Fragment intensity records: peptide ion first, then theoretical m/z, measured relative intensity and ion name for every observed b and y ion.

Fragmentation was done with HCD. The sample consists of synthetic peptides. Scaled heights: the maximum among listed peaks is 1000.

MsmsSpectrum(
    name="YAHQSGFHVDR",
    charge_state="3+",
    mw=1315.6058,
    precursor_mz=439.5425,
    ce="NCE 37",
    mz=[175.1190, 263.6403, 290.1459, 389.2143, 409.2012, 464.7067, 526.2732, 730.3631, 817.3951, 945.4537],
    abundance=[1000, 563, 273, 808, 74, 278, 414, 227, 300, 144],
    assignment=["y1+", "y4++", "y2+", "y3+", "y7++", "b8++", "y4+", "y6+", "y7+", "y8+"]
)

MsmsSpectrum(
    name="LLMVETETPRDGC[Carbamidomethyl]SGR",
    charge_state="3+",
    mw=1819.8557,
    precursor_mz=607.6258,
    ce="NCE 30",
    mz=[175.1190, 227.1754, 358.2159, 452.7063, 503.2302, 536.2245, 567.7515, 618.2753, 651.2515, 682.7966, 732.3308, 797.8511, 854.3931],
    abundance=[34, 226, 39, 39, 67, 134, 20, 218, 25, 482, 529, 1000, 114],
    assignment=["y1+", "b2+", "b3+", "y8++", "y9++", "y5+", "y10++", "y11++", "y6+", "y12++", "y13++", "y14++", "y15++"]
)

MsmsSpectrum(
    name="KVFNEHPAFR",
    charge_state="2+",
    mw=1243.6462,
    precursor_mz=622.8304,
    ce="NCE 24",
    mz=[175.1190, 228.1707, 490.2773, 509.2487, 558.7829, 627.3362, 755.3835, 756.3787, 870.4217, 1017.4901, 1116.5585],
    abundance=[152, 132, 835, 1000, 709, 521, 475, 254, 225, 929, 326],
    assignment=["y1+", "b2+", "y4+", "y8++", "y9++", "y5+", "b6+", "y6+", "y7+", "y8+", "y9+"]
)

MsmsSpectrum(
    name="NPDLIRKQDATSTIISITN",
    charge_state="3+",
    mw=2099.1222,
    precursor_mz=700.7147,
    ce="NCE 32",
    mz=[133.0608, 212.1030, 234.1084, 327.1299, 347.1925, 434.2245, 440.2140, 483.2800, 540.7935, 547.3086, 553.2980, 576.3120, 626.8359, 670.3519, 696.3724, 709.3992, 720.8757, 777.4177, 833.9598, 837.4941, 877.4758, 934.0178, 965.5527, 984.5416, 1080.5796, 1151.6167, 1252.6644, 1339.6964, 1440.7441],
    abundance=[770, 133, 1000, 72, 31, 22, 161, 7, 34, 14, 64, 27, 45, 66, 16, 100, 360, 406, 100, 19, 108, 22, 30, 16, 52, 24, 22, 9, 10],
    assignment=["y1+", "b2+", "y2+", "b3+", "y3+", "y4+", "b4+", "b8++", "b9++", "y5+", "b5+", "b10++", "b11++", "b12++", "y13++", "b6+", "b13++", "b14++", "b15++", "b7+", "b16++", "b17++", "b8+", "b18++", "b9+", "b10+", "b11+", "b12+", "b13+"]
)

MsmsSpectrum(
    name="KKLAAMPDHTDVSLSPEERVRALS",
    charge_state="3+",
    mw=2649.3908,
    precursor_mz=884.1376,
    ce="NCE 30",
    mz=[110.0706, 129.1022, 257.1972, 370.2813, 415.7458, 441.3184, 512.3555, 643.3960, 701.4417, 721.9017, 829.9390, 855.4757, 898.4685, 955.9819, 1004.5084, 1070.0286, 1105.5471, 1141.0657, 1197.6078, 1261.6552, 1442.7961],
    abundance=[71, 468, 199, 112, 54, 98, 124, 254, 36, 315, 62, 63, 831, 84, 1000, 293, 311, 402, 389, 64, 47],
    assignment=["imm. H", "b2++", "b2+", "b3+", "y7++", "b4+", "b5+", "b6+", "y6+", "y13++", "y15++", "b8+", "y16++", "y17++", "y18++", "y19++", "y20++", "y21++", "y22++", "y23++", "y13+"]
)

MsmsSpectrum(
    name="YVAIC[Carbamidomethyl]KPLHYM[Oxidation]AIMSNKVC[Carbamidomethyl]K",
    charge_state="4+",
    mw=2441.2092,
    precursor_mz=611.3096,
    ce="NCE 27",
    mz=[136.0755, 147.1128, 263.1390, 307.1435, 334.1761, 569.9508, 569.9521, 599.2931, 612.6492, 648.3497, 665.9927, 680.8247, 703.6874, 727.3664, 732.3623, 735.3818, 735.3858, 760.3892, 788.9044, 854.4226, 854.4246, 866.4222, 918.4701, 998.4854],
    abundance=[232, 55, 221, 30, 118, 27, 27, 36, 41, 23, 251, 45, 174, 1000, 62, 61, 61, 57, 27, 103, 103, 54, 50, 98],
    assignment=["imm. Y", "y1+", "b2+", "y2+", "b3+", "y14+++", "b14+++", "y10++", "y15+++", "y5+", "y16+++", "y11++", "y17+++", "y18+++", "b12++", "y6+", "b6+", "y19+++", "b13++", "y14++", "b14++", "y7+", "y15++", "y16++"]
)

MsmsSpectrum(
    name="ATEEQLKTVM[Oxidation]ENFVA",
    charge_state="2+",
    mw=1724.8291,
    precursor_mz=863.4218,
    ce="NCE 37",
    mz=[173.0921, 189.1234, 302.1347, 431.1772, 451.2349, 559.2358, 574.2868, 638.8081, 672.3199, 769.3638, 800.4149, 901.4625, 1000.5309, 1054.5238, 1147.5664, 1276.6089, 1390.6519],
    abundance=[1000, 583, 499, 818, 31, 735, 96, 44, 788, 148, 187, 646, 360, 50, 168, 113, 208],
    assignment=["b2+", "y2+", "b3+", "b4+", "b8++", "b5+", "b10++", "b11++", "b6+", "b13++", "b7+", "b8+", "b9+", "y9+", "b10+", "b11+", "b12+"]
)

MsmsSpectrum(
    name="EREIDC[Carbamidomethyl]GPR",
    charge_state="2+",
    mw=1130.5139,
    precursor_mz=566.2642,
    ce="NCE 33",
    mz=[175.1190, 272.1717, 286.1510, 329.1932, 415.1936, 489.2238, 501.7429, 528.2776, 604.2508, 643.3046, 717.3348, 803.3352, 846.3774, 860.3567, 957.4095],
    abundance=[59, 39, 55, 55, 47, 1000, 646, 40, 182, 792, 108, 37, 204, 119, 39],
    assignment=["y1+", "y2+", "b2+", "y3+", "b3+", "y4+", "y8++", "b4+", "y5+", "b5+", "y6+", "b6+", "y7+", "b7+", "b8+"]
)

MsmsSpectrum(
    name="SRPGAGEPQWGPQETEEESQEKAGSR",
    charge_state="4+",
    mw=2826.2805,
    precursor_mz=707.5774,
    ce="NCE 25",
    mz=[175.1190, 244.1404, 259.6559, 263.6403, 319.1725, 324.1772, 328.1616, 376.6879, 390.2096, 398.2146, 431.7225, 440.7172, 496.2438, 518.3045, 526.2732, 533.7569, 536.5763, 560.7651, 562.2676, 568.9272, 587.9344, 610.7940, 625.2864, 647.3471, 649.9608, 655.3158, 674.8233, 675.8102, 692.6470, 724.9979, 739.3445, 740.3315, 752.3686, 775.4057, 789.8684, 804.3608, 852.8872, 854.3897, 856.0529, 862.0564, 880.4272, 881.3979, 974.4376, 991.4803, 1066.5065, 1086.9933, 1120.5229, 1123.5280, 1249.5656, 1350.6132, 1479.6558],
    abundance=[5, 92, 6, 5, 24, 3, 58, 58, 31, 7, 44, 231, 16, 23, 51, 294, 6, 36, 393, 586, 317, 19, 68, 18, 315, 812, 27, 174, 9, 571, 23, 154, 20, 9, 7, 57, 686, 69, 8, 52, 412, 1000, 443, 14, 102, 28, 12, 105, 7, 8, 8],
    assignment=["y1+", "b2+", "y5++", "b6++", "y3+", "y6++", "b7++", "b8++", "y4+", "b4+", "y8++", "b9++", "y9++", "y5+", "b6+", "b10++", "y14+++", "y10++", "b11++", "y15+++", "y16+++", "b12++", "y11++", "y6+", "y17+++", "b7+", "b13++", "y12++", "y18+++", "y19+++", "b14++", "y13++", "b8+", "y7+", "b15++", "y14++", "y15++", "b16++", "b24+++", "y24+++", "b9+", "y16++", "y17++", "y9+", "b10+", "y19++", "y10+", "b11+", "y11+", "y12+", "y13+"]
)